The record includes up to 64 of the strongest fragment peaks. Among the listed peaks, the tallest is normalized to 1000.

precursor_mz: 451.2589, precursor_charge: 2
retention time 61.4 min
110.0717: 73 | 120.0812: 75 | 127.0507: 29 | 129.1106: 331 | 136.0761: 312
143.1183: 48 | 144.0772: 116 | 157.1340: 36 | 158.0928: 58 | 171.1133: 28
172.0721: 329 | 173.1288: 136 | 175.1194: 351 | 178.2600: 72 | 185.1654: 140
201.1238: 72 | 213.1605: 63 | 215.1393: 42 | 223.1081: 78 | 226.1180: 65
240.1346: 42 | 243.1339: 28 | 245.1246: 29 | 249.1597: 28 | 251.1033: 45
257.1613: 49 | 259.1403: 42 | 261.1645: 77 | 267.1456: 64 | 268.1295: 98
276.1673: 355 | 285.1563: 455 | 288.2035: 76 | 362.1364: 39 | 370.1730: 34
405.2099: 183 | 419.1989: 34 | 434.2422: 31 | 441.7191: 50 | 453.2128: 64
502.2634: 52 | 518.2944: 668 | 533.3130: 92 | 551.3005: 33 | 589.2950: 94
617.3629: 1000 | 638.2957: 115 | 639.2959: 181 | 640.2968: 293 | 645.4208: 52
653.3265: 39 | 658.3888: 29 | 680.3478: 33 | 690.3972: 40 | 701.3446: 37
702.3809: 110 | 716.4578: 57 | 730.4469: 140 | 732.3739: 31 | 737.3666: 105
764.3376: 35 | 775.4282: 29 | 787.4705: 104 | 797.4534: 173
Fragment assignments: y(5) at 617.36, y(4) at 518.29, b(3) at 285.16, y(2) at 276.17, y(1) at 175.12, b(2) at 172.07, y(3) at 405.21, internal LV-28 at 185.17, y(6) at 730.45, a(2) at 144.08, y(7) at 787.47, b(3)-17 at 268.13, b(3)-18 at 267.15, internal LV at 213.16, y(1)-17 at 158.09, a(3) at 257.16, internal GL-28 at 143.12, y(2)-17 at 259.14, internal IE-28 at 215.14, internal GL at 171.11, internal IE at 243.13
Likeliest peptide: NGLVIETR
ID confidence: 0.99
Formula: C38H68N12O13; Calculated mass: 900.5029 Da; Mass error: +0.4 ppm; Explained intensity: 56%; Bond coverage: 7 of 7; Protein: Phosphatidylserine decarboxylase proenzyme (psd, Q2KAC2); Organism: Rhizobium etli; Neutral mass: 900.503 Da; Order not fixed by the main ion series: none

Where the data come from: Sample source (organism): Rhizobium etli CFN 42. Sample details: strain: CFN42; material: free-living cells; setting: free-living culture; time: 6 h growth; medium: minimal medium with ammonium chloride and succinate. Digestion of the proteins employed trypsin. Mass spectrometer: LTQ. Fragmentation method: HCD.